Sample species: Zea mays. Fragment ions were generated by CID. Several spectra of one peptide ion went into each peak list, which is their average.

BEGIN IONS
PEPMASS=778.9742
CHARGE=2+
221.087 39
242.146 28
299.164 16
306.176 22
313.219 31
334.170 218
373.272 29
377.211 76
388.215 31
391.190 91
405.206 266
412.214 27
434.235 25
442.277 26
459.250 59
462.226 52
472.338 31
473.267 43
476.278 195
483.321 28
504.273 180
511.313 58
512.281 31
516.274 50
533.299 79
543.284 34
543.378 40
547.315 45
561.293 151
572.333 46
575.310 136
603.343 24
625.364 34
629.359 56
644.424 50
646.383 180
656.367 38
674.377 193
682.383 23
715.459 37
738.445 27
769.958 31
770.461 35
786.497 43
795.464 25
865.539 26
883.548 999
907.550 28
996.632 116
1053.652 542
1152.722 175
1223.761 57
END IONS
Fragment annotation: y3+ at 373.272, y4+ at 472.338, y5+ at 543.378, y6+ at 644.424, y7+ at 715.459, y8+ at 786.497, y9+ at 883.548, y9++ at 442.277, y10+ at 996.632, y11+ at 1053.652, y12+ at 1152.722, y13+ at 1223.761, b2+ at 221.087, b3+ at 334.170, b4+ at 405.206, b5+ at 504.273, b6+ at 561.293, b7+ at 674.377, y9-H2O+ at 865.539, b6-H2O+ at 543.284, b7-H2O+ at 656.367, a3+ at 306.176, a4+ at 377.211, a5+ at 476.278, a6+ at 533.299, a7+ at 646.383, p-H2O++ at 769.958, int(GLA) at 242.146, int(PAATA) at 412.214, p-H2O++ iso1 at 770.461
Top hit: YGLAVGLPAATAVLLK, very strong
Mods: none; Chemical formula: C74H125N17O19; Calculated mass: 1555.9338 Da; Matched intensity: 80%; Residues whose order the peaks leave open: Y1-G2, L14-K16